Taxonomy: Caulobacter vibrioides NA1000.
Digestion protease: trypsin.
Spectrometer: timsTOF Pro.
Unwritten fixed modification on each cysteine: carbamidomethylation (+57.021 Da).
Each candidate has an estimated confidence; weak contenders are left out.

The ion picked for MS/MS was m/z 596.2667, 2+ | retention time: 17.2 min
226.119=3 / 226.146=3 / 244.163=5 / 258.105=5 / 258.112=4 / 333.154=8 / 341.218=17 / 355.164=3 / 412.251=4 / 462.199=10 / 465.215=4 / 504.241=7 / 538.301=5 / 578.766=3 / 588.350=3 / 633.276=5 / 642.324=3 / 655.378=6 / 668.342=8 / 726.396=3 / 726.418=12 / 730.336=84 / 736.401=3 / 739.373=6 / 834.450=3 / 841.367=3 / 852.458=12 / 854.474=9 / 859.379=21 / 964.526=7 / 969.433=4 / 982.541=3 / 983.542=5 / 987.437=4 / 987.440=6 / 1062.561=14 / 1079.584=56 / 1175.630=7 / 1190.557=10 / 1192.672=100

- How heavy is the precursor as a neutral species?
  In daltons, 1190.519, from (m/z − 1.00728) × 2.

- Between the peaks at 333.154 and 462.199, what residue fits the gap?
  Peak-to-peak difference 129.045; matches glutamate (E), residue mass 129.043.

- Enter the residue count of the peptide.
  The peptide has 10 residues.

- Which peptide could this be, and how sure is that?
  GFQEPEAEER [99%]

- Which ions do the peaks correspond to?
  b_3 = 333.154, b_4 = 462.199, y_4 = 504.241, y_6 = 730.336, y_7-H2O = 841.367, y_7 = 859.379, y_8-H2O = 969.433, y_8 = 987.437
Apparently also in the isolation window: LPQQATAAAPPK, 2+, precursor 596.83. Ions: y_3 = 341.218, b_5 = 538.301, y_7 = 655.378, y_8 = 726.418, b_9 = 852.458, y_9 = 854.474, y_11 = 1079.584